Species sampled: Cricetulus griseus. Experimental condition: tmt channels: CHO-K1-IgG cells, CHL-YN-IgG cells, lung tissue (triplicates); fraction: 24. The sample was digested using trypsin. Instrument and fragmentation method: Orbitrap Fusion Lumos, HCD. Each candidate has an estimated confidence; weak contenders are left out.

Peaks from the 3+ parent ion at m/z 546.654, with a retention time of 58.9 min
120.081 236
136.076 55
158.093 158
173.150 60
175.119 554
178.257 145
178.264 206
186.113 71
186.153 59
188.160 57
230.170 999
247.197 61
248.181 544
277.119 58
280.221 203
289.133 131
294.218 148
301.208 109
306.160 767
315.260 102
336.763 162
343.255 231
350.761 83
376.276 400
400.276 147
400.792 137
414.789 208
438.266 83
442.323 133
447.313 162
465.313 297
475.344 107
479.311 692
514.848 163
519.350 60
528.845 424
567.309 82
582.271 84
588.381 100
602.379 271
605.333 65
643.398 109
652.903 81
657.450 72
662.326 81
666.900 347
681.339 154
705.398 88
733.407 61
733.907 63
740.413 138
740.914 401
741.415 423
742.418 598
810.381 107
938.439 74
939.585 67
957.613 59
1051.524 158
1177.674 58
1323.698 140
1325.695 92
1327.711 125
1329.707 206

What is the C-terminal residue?
Arginine, written R.

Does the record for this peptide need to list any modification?
The answer is yes: a TMT 6/10/11-plex tag on the N-terminus and a TMT 6/10/11-plex tag on K1.

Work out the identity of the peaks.
F immonium = 120.081, y1-NH3 = 158.093, y1 = 175.119, cleaved tag = 230.170, y2-NH3 = 289.133, b1^2 = 294.218, y2 = 306.160, b2^2 = 350.761, b3^2 = 414.789, b4^2 = 479.311, b5^2 = 528.845, y4 = 582.271, b6^2 = 602.379, b7^2 = 666.900, y5 = 681.339, y6 = 810.381, y7 = 938.439, b4 = 957.613, y8 = 1051.524

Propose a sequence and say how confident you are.
(+229.16)-K(+229.16)LQEVFEMR (secure, 99%)

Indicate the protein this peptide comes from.
LOW QUALITY PROTEIN: bromodomain-containing protein 4 isoform X2 (Brd4, A0A9J7G3N3), residues 446 to 454 (not unique: other genes encoding it, 4).

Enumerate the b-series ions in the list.
b1, b2, b3, b4, b5, b6 and b7.

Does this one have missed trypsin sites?
1; cleavage was missed after K1.